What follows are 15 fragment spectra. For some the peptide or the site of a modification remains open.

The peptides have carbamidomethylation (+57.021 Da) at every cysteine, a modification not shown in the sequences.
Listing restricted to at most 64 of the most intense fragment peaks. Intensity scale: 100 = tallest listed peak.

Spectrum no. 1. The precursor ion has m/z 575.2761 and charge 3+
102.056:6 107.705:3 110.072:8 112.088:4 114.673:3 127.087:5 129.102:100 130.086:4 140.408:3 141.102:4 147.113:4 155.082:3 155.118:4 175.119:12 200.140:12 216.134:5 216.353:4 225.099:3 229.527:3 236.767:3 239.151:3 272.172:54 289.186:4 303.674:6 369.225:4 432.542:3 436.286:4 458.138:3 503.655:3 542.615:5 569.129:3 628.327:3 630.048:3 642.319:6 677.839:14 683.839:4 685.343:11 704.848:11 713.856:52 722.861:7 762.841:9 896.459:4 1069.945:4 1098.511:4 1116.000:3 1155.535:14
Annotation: -
Candidate peptides: no peptide assigned

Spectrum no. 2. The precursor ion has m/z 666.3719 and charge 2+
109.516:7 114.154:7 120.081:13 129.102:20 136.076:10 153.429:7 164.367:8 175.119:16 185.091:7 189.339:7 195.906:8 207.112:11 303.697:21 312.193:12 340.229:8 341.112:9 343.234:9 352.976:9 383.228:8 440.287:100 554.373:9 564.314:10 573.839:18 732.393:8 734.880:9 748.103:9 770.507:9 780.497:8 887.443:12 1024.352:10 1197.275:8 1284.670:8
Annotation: -
Candidate peptides: not identified

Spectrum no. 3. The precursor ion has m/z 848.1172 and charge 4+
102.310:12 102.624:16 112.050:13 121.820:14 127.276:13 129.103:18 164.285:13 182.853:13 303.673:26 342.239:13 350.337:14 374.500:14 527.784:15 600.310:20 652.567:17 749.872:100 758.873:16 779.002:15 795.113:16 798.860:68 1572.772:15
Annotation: -
Candidate peptides: no reliable match

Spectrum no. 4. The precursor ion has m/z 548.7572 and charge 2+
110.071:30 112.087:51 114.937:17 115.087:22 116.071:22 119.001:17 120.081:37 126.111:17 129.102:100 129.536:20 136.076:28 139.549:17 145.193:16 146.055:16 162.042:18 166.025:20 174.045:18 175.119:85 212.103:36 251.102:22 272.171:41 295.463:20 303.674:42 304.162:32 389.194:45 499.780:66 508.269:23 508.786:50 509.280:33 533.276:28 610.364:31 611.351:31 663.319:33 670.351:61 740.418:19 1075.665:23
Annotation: -
Candidate peptides: no peptide assigned

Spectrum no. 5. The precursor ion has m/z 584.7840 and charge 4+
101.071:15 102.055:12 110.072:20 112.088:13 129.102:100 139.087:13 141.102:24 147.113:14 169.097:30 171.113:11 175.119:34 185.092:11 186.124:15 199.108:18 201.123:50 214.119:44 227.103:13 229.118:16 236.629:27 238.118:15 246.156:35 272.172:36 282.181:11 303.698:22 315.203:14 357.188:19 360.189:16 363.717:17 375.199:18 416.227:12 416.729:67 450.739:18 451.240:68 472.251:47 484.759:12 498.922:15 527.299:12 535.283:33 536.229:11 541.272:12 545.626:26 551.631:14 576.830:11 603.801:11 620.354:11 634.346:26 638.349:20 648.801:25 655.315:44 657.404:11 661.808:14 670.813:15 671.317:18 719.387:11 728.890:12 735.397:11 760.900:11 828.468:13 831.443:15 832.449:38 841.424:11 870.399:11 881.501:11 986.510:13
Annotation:
  101.07 immonium Q
  102.06 immonium E
  112.09 immonium R-NH3
  175.12 y1
  201.12 a2
  229.12 b2
  236.63 y4++
  246.16 y2
  282.18 int(PAI)
  357.19 y3-H2O
  375.20 y3
  472.25 y4
  484.76 b8-H2O++
  541.27 y5-H3PO4
  634.35 b11++
  655.32 y6-H3PO4
  719.39 b13-H2O++
  870.40 y8-H3PO4
  986.51 b8
Candidate peptides:
* DLDEKKKEPAITSQNS(ph)PEAR	0.98
Monoisotopic mass: 2335.1057 Da; Share of listed intensity explained: 31%; Bond coverage: 7 of 19; Source protein: Transcription elongation factor A protein 1 (TCEA1, P23193)

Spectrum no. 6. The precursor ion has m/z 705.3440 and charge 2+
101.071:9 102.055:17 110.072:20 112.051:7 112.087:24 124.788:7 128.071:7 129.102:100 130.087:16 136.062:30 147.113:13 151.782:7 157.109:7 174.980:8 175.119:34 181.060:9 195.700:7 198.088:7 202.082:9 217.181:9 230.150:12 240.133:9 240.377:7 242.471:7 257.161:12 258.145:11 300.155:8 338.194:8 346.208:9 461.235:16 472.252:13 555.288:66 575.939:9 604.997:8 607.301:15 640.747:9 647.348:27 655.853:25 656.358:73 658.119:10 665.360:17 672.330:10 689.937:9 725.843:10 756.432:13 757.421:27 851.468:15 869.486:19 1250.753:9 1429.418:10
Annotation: -
Candidate peptides: unidentified

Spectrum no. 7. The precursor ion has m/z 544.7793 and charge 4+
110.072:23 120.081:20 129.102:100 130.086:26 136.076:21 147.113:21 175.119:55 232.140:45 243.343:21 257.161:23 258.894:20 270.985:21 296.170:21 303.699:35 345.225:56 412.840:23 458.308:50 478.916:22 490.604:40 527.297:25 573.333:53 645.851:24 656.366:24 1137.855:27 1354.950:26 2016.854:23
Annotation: -
Candidate peptides: no reliable match

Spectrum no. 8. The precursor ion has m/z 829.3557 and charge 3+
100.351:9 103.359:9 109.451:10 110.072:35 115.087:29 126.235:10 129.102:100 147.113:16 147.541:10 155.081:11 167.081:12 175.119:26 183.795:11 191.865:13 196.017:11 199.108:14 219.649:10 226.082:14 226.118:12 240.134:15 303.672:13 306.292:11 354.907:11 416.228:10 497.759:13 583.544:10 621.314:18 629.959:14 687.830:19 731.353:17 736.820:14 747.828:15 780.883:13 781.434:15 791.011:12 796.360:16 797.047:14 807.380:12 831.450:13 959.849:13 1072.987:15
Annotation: -
Candidate peptides: none found

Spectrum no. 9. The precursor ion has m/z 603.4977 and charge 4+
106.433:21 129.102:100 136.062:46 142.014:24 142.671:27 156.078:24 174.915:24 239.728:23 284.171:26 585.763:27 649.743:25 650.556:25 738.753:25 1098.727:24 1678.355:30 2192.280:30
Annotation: -
Candidate peptides: no confident match

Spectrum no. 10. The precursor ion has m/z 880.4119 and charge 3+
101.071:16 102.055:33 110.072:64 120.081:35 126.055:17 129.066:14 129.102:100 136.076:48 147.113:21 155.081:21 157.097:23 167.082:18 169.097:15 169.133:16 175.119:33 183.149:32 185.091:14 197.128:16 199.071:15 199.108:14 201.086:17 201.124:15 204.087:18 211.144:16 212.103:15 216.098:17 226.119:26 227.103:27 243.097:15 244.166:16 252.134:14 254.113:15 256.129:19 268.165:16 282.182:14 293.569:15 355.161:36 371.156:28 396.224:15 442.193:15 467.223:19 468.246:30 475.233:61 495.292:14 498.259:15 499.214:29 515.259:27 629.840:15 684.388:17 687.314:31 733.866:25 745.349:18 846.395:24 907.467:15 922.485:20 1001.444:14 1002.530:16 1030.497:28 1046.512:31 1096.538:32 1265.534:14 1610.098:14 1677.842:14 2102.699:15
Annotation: -
Candidate peptides: no reliable match

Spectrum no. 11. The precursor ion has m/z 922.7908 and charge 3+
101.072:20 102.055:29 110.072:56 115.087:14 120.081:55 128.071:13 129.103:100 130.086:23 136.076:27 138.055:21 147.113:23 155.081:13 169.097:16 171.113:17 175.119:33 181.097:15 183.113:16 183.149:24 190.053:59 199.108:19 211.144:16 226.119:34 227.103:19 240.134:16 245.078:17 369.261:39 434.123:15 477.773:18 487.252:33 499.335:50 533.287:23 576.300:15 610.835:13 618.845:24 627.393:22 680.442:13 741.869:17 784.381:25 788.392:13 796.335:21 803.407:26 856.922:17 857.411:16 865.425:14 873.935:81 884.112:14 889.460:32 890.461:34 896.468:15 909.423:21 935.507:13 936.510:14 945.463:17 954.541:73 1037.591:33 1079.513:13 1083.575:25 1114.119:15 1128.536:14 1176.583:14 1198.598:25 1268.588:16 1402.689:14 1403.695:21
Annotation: -
Candidate peptides: not identified

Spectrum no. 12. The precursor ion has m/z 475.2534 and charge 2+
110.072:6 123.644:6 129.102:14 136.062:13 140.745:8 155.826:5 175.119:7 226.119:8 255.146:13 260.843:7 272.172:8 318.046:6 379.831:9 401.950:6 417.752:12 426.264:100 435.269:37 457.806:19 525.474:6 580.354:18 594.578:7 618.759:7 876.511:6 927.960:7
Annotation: -
Candidate peptides: no peptide assigned

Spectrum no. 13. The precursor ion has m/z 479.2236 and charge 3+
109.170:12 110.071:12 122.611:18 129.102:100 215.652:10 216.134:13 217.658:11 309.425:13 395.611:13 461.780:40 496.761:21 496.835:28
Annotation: -
Candidate peptides: unassigned

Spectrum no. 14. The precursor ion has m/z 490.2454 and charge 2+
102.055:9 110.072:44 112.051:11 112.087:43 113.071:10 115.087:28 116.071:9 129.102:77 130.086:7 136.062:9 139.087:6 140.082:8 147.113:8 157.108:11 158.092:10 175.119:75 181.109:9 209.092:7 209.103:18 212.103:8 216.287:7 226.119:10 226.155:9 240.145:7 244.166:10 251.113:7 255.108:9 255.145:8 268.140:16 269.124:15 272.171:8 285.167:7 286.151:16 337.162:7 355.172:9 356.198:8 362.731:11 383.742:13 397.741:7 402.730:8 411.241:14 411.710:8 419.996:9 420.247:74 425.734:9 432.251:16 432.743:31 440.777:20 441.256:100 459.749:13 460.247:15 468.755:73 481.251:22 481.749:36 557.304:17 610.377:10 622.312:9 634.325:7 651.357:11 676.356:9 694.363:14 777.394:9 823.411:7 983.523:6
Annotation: -
Candidate peptides: no reliable match

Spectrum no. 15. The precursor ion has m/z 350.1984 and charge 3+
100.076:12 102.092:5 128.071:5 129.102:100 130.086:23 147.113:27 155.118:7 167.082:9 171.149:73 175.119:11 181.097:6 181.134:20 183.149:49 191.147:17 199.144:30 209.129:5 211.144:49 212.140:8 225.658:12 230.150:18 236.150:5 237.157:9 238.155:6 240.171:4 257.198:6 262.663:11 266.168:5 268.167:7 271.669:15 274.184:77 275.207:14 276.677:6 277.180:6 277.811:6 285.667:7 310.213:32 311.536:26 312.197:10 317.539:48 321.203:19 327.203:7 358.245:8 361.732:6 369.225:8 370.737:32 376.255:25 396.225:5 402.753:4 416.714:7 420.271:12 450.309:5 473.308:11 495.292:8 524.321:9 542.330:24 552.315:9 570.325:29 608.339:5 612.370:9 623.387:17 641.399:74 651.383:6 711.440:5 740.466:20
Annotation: -
Candidate peptides: unknown

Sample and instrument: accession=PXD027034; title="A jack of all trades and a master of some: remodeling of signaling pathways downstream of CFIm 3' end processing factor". Sampled organism(s): Homo sapiens. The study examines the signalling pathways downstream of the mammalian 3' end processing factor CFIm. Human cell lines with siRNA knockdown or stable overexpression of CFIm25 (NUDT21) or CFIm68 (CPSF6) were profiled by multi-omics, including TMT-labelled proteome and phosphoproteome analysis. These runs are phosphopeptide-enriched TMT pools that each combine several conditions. Acquisition was done on Q Exactive HF.